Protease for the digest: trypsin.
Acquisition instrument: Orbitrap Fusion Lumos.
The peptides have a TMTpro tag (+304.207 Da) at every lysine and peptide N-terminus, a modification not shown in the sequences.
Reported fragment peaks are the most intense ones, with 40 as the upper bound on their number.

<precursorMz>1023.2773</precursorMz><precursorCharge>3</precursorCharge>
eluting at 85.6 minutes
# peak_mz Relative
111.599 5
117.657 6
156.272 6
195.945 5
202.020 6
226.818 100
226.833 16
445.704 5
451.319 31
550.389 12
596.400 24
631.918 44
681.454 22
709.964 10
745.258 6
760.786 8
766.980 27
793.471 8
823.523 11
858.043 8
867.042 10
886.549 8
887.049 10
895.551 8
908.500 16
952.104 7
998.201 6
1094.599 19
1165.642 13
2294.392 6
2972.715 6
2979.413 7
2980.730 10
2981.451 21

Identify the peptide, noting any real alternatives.
EKILVAVGNISGIASVDDQVK
Est. probability: 99%

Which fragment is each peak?
y1: 451.319
y2: 550.389
y4: 793.471
y5: 908.500
y7: 1094.599
y8: 1165.642
b5++: 596.400
b6++: 631.918
b7++: 681.454
b8++: 709.964
b9++: 766.980
b10++: 823.523
b11++: 867.042
b12++: 895.551
b13++: 952.104
b11-H2O++: 858.043
b12-H2O++: 886.549
b12-NH3++: 887.049

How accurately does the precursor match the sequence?
Calculated m/z: 1023.2776; error: -0.3 ppm.

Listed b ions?
b5, b6, b7, b8, b9, b10, b11, b12 and b13.